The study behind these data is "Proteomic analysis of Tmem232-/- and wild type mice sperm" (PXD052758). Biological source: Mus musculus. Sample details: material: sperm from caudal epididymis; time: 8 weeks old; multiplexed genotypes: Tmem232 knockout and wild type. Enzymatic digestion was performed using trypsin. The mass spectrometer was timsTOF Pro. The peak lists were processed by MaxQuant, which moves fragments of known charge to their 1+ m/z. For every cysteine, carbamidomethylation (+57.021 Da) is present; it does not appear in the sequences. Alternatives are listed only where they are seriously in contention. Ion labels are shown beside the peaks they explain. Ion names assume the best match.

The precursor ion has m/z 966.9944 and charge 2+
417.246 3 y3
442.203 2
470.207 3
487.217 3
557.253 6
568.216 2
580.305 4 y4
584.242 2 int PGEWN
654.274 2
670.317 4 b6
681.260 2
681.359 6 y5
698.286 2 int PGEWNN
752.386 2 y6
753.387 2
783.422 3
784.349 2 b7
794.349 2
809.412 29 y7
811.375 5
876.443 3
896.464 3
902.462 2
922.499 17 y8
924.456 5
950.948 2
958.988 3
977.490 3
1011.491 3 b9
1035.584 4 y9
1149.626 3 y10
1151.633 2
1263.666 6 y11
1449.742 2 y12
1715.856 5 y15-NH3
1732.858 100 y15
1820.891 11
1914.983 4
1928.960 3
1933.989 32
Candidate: LSPGEWNNLIGATYIER
Confidence in the match: very strong
PTMs: none | Formula: C87H133N23O27 | Matched intensity: 65% | Bonds covered: 11 of 16 | Protein's organism: Mus musculus | Residues the ladder does not order: L1-S2, P3-E5, I15-R17